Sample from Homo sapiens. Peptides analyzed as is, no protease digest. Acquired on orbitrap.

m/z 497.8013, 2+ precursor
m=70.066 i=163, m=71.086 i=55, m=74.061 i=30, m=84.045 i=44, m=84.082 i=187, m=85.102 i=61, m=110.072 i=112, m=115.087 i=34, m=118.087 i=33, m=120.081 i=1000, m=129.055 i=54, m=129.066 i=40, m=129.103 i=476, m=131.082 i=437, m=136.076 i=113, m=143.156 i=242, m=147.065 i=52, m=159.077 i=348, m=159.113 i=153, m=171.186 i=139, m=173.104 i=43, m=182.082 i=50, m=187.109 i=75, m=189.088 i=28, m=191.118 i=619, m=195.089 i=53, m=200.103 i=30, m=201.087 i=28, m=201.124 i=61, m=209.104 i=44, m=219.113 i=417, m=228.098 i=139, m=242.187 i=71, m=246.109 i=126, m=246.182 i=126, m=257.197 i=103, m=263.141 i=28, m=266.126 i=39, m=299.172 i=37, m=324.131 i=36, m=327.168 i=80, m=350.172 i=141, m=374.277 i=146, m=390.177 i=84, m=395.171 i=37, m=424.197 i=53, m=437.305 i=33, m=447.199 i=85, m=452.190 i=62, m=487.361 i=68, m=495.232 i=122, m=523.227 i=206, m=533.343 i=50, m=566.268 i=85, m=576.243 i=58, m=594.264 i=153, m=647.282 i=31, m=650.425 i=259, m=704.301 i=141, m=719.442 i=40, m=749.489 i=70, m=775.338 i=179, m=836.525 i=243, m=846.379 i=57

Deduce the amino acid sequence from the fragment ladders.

Precursor record: m/z 497.8013 | charge 2+ | neutral mass 993.588 Da.

From a start of water plus a proton (19.018), the y ions read from the C-terminal end:
y1 118.087: +99.069 = V
y2 246.182: +128.095 = K
y3 374.277: +128.095 = K
y4 487.361: +113.084 = L/I
y5 650.425: +163.064 = Y
y6 749.489: +99.064 = V
y7 836.525: +87.036 = S
Last y -> MH+ (whole peptide): 158.07 = a gap consistent with A + S, or G + T

Stepping through the b ions from the N-terminus, beginning from a proton (1.007):
b2 159.077: +158.070 = a gap consistent with A + S, or G + T
b3 246.109: +87.032 = S

Sequence with mass gaps: [158.070]SVYLKKV. Read L as L or I.

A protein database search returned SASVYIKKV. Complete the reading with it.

SA accounts for the 158.070 gap (calc. 158.069).
Calculated mass 993.586 Da; observed 993.588 Da.

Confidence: 99%
Annotation: 131.082 is a2, 159.077 is b2, 650.425 is y5, 836.525 is y7, 84.082 is immonium K-NH3, 374.277 is y3, 350.172 is SVY internal, 228.098 is b3-H2O, 246.182 is y2, 246.109 is b3, 136.076 is immonium Y, 327.168 is b4-H2O, 749.489 is y6, 487.361 is y4, 533.343 is YIKK internal, 118.087 is y1